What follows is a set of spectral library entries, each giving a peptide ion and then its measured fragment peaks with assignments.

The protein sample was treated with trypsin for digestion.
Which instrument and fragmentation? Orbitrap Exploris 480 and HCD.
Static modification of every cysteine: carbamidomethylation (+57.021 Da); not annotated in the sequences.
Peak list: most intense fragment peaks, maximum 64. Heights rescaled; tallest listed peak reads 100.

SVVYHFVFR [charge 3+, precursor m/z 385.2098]
#1 Peak: 120.070 / 3
#2 Peak: 120.081 / 100 <Imm-F>
#3 Peak: 136.076 / 21 <Imm-Y>
#4 Peak: 143.118 / 7
#5 Peak: 147.114 / 3
#6 Peak: 158.094 / 4 <y1-NH3>
#7 Peak: 159.113 / 71 <a2>
#8 Peak: 166.062 / 4
#9 Peak: 169.135 / 4
#10 Peak: 171.150 / 2
#11 Peak: 175.119 / 39 <y1>
#12 Peak: 185.166 / 3
#13 Peak: 187.108 / 9 <b2>
#14 Peak: 199.108 / 12
#15 Peak: 207.114 / 6
#16 Peak: 215.140 / 5
#17 Peak: 227.103 / 15
#18 Peak: 228.977 / 6
#19 Peak: 233.165 / 40
#20 Peak: 235.112 / 8
#21 Peak: 235.143 / 9
#22 Peak: 254.152 / 3
#23 Peak: 255.147 / 2
#24 Peak: 257.163 / 4
#25 Peak: 261.162 / 4
#26 Peak: 262.162 / 3
#27 Peak: 273.133 / 2 <internal-YH-CO>
#28 Peak: 279.201 / 4
#29 Peak: 284.106 / 3
#30 Peak: 285.136 / 3 <internal-HF>
#31 Peak: 301.129 / 9 <internal-YH>
#32 Peak: 305.165 / 5 <y2-NH3>
#33 Peak: 322.191 / 4 <y2>
#34 Peak: 336.198 / 6
#35 Peak: 349.238 / 3
#36 Peak: 353.195 / 37 <y5++>
#37 Peak: 400.202 / 5 <internal-VYH>
#38 Peak: 408.242 / 3
#39 Peak: 421.255 / 14 <y3>
#40 Peak: 428.261 / 6
#41 Peak: 429.265 / 13
#42 Peak: 434.728 / 8 <y6++>
#43 Peak: 435.235 / 6
#44 Peak: 464.783 / 17
#45 Peak: 484.267 / 4 <y7++>
#46 Peak: 491.272 / 3
#47 Peak: 508.288 / 51
#48 Peak: 509.291 / 80
#49 Peak: 520.300 / 7
#50 Peak: 529.303 / 18
#51 Peak: 542.355 / 4
#52 Peak: 543.357 / 6
#53 Peak: 556.325 / 3
#54 Peak: 557.325 / 3
#55 Peak: 568.324 / 37 <y4>
#56 Peak: 574.337 / 2
#57 Peak: 604.370 / 3
#58 Peak: 621.377 / 4
#59 Peak: 622.376 / 17
#60 Peak: 623.363 / 5
#61 Peak: 671.399 / 4
#62 Peak: 672.396 / 8
#63 Peak: 705.381 / 18 <y5>
#64 Peak: 868.458 / 6 <y6>
Probability: 0.99